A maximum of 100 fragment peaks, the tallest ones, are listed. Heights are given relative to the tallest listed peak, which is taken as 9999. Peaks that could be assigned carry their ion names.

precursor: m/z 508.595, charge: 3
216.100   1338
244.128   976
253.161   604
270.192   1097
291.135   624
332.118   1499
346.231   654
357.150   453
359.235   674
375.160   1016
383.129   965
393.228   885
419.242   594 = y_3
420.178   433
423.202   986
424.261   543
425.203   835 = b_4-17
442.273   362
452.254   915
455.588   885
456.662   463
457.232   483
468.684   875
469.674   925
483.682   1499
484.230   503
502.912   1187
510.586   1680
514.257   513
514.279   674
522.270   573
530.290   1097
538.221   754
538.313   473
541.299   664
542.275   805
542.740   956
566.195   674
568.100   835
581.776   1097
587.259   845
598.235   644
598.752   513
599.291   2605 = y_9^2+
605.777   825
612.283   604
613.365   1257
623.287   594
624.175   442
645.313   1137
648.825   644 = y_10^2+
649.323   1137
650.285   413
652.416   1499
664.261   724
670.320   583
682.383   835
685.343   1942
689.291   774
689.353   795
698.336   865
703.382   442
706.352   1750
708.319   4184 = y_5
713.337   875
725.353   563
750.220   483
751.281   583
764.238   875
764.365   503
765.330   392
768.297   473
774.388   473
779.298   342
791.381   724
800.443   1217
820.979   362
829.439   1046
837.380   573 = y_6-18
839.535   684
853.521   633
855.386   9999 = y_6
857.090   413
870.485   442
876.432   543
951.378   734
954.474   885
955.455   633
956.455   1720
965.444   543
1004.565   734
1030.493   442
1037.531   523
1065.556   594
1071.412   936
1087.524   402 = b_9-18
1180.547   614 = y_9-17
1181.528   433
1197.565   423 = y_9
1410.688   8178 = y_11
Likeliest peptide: LNVDKVFC[Carbamidomethyl]ELMR
ID confidence: 0.80
Alternative assignments: none

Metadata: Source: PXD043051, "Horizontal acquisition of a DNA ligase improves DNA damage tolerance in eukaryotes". The sample is from Adineta vaga. Experimental condition: material: whole animal soluble protein extract. Protein cleavage by trypsin. These spectra were measured on timsTOF Pro.